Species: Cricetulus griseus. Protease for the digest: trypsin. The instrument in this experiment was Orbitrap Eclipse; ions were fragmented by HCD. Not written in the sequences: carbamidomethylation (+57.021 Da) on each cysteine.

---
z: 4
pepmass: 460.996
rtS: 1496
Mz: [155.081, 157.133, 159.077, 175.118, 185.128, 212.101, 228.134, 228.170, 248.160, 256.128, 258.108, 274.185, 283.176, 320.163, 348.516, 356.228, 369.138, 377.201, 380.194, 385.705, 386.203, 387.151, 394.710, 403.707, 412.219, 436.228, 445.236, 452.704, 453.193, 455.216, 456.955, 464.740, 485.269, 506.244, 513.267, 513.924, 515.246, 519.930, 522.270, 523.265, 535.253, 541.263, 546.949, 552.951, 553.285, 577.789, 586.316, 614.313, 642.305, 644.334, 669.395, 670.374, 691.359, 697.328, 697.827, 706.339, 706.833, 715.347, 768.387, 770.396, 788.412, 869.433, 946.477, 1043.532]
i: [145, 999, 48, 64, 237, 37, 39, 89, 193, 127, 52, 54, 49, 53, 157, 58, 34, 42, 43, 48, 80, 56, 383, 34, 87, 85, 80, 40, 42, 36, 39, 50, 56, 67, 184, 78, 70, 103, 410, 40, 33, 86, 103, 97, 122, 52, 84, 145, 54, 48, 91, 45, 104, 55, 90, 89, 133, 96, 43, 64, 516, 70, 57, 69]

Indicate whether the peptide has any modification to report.
No, none to report.

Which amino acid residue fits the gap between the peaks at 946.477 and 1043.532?
The gap amounts to 97.055; the matching residue is proline (P) at residue mass 97.053.

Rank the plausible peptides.
AIVKQEEPGTPGKEETK (prob. 99%)

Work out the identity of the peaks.
- a(2), 157.133
- y(7), 788.412
- y(10) 2+, 522.270
- y(7) 2+, 394.710
- b(2), 185.128
- y(2), 248.160
- y(10)-H2O 2+, 513.267
- y(10) 3+, 348.516
- int(PG), 155.081
- y(13)-NH3 2+, 706.833
- int(PGT), 256.128
- y(15) 3+ 13C, 553.285
- y(6), 691.359
- y(14) 3+, 519.930
- y(15) 3+, 552.951
- y(13) 2+, 715.347
- b(6), 669.395
- int(VK), 228.170
- y(13)-H2O 2+, 706.339
- int(PGKE), 412.219
- int(PGKEE), 541.263
- y(8)-H2O 2+, 436.228
- y(8) 2+, 445.236
- int(KQE), 386.203
- int(KQEE), 515.246
- y(10), 1043.532
- y(4), 506.244
- y(7)-H2O, 770.396
- int(VKQ), 356.228
- y(9), 946.477
- int(QEE), 387.151
- int(VKQE), 485.269
- y(12)-H2O 2+, 642.305
- y(11)-H2O 2+, 577.789
- int(QE), 258.108
- y(9)-H2O 2+, 464.740
- int(PGK), 283.176
- y(7)-H2O 2+, 385.705
- int(GT), 159.077
- y(3), 377.201
- int(QEE-H2O), 369.138

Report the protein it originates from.
DNA ligase (Lig1, A0A8C2LMD6), residues 254 to 270; number of other genes with the same peptide: 1.

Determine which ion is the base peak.
The peak at m/z 157.133 is the ion a(2), which here means the first 2 residues (AI), charge 1+, minus CO.

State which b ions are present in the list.
b2 and b6.